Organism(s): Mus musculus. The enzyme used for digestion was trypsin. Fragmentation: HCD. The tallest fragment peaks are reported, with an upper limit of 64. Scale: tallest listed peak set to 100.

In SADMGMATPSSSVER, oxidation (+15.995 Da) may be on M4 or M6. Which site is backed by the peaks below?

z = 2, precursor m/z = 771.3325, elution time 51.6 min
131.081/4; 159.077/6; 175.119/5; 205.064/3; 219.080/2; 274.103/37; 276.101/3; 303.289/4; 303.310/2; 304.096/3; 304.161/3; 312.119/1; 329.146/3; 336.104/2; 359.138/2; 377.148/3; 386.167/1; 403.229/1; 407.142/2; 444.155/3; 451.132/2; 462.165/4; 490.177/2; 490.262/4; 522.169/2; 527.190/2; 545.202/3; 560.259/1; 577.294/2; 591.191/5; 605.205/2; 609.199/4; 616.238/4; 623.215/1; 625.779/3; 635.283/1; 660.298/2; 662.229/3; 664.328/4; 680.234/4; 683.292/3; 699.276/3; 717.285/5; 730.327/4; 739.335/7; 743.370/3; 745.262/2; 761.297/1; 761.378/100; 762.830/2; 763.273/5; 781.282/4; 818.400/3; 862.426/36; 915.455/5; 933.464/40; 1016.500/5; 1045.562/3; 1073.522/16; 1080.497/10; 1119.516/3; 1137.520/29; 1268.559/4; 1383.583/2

So it is M6: SADMGM[+15.9949]ATPSSSVER. When tested against b5 at 462.165, y10 at 1080.497 and y11 at 1137.520, the placement at M6 holds and the placement at M4 does not.

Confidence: almost certain, 99%
Interpreted peaks:
| m/z | ion |
|---|---|
| 131.081 | a2 |
| 159.077 | b2 |
| 175.119 | y1 |
| 205.064 | internal GM[+15.9949] |
| 219.080 | internal M[+15.9949]A |
| 274.103 | b3 |
| 276.101 | internal GM[+15.9949]A |
| 304.096 | internal DMG |
| 304.161 | y2 |
| 336.104 | internal MGM[+15.9949] |
| 377.148 | internal GM[+15.9949]AT |
| 403.229 | y3 |
| 407.142 | internal MGM[+15.9949]A |
| 444.155 | b5-H2O |
| 451.132 | internal DMGM[+15.9949] |
| 462.165 | b5 |
| 490.262 | y4 |
| 545.202 | b6-CH4SO |
| 577.294 | y5 |
| 591.191 | b6-H2O |
| 609.199 | b6 |
| 616.238 | b7-CH4SO |
| 625.779 | y12-H2O(2+) |
| 662.229 | b7-H2O |
| 664.328 | y6 |
| 680.234 | b7 |
| 683.292 | y13-H2O(2+) |
| 717.285 | b8-CH4SO |
| 739.335 | p-CH4SO(2+) |
| 743.370 | y7-H2O |
| 761.378 | y7 |
| 763.273 | b8-H2O |
| 781.282 | b8 |
| 862.426 | y8 |
| 915.455 | y9-H2O |
| 933.464 | y9 |
| 1016.500 | y10-CH4SO |
| 1073.522 | y11-CH4SO |
| 1080.497 | y10 |
| 1119.516 | y11-H2O |
| 1137.520 | y11 |
| 1268.559 | y12 |
| 1383.583 | y13 |